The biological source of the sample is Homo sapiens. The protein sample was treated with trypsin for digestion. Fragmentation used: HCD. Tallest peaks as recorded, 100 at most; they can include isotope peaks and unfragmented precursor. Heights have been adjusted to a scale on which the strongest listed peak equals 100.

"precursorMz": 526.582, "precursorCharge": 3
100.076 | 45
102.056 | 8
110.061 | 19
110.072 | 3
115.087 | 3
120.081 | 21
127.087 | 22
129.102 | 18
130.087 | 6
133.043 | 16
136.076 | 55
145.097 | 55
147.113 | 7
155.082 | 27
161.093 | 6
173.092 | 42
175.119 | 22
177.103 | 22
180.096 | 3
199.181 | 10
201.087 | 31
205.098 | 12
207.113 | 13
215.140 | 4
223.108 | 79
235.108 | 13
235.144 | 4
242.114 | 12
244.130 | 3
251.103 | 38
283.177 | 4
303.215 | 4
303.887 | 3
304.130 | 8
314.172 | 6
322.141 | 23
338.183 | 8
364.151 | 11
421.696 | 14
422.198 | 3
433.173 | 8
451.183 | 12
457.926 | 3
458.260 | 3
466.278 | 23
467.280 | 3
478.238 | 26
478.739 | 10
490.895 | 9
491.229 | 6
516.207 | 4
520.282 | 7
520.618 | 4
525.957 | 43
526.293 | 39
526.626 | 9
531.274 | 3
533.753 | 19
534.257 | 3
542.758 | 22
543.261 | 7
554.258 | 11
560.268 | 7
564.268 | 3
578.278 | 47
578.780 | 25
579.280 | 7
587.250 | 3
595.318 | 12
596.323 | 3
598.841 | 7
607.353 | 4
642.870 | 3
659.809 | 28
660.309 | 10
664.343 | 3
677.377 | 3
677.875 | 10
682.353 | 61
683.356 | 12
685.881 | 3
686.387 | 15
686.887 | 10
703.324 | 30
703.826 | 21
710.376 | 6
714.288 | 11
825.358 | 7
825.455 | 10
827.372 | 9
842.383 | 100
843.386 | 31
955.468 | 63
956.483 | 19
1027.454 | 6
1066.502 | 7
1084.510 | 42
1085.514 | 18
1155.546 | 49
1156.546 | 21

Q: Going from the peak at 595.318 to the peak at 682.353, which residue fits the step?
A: Peak-to-peak difference 87.035; matches serine (S), residue mass 87.032.

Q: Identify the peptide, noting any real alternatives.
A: {"ATSYAELC[Carbamidomethyl]SEYRK": 0.99}

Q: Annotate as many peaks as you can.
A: imm(E) (102.056), y1-H2O (129.102), y1-NH3 (130.087), imm(C(cam)) (133.043), imm(Y) (136.076), a2 (145.097), y1 (147.113), b2-H2O (155.082), b2 (173.092), int. AE (201.087), int. YA-CO (207.113), int. SY-CO (223.108), int. YA (235.108), b3-H2O (242.114), int. SY (251.103), y2 (303.215), int. SYA-H2O (304.130), int. AEL (314.172), int. SYA (322.141), int. YAE (364.151), y6^2+ (421.696), y6^2+ iso1 (422.198), int. SYAE (451.183), y3 (466.278), y3 iso1 (467.280), y7^2+ (478.238), y7^2+ iso1 (478.739), y8-H2O^2+ (533.753), y8-H2O^2+ iso1 (534.257), y8^2+ (542.758), y8^2+ iso1 (543.261), y9^2+ (578.278), y9^2+ iso1 (578.780), y9^2+ iso2 (579.280), y4 (595.318), y4 iso1 (596.323), y10^2+ (659.809), y10^2+ iso1 (660.309), y5-H2O (664.343), y5 (682.353), y5 iso1 (683.356), y11^2+ (703.324), y11^2+ iso1 (703.826), y6-NH3 (825.358), y6 (842.383), y6 iso1 (843.386), y7 (955.468), y8-H2O (1066.502), y8 (1084.510), y8 iso1 (1085.514), y9 (1155.546), y9 iso1 (1156.546)

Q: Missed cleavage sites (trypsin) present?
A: 1, on the C-terminal side of R12.

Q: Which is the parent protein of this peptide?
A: Serine protease inhibitor Kazal-type 5 (SPINK5, Q9NQ38), residues 360 to 372.

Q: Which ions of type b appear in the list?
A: b2.

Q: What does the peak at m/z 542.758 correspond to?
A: m/z 542.758 corresponds to y8^2+, i.e. the last 8 residues (ELCSEYRK), charge 2+.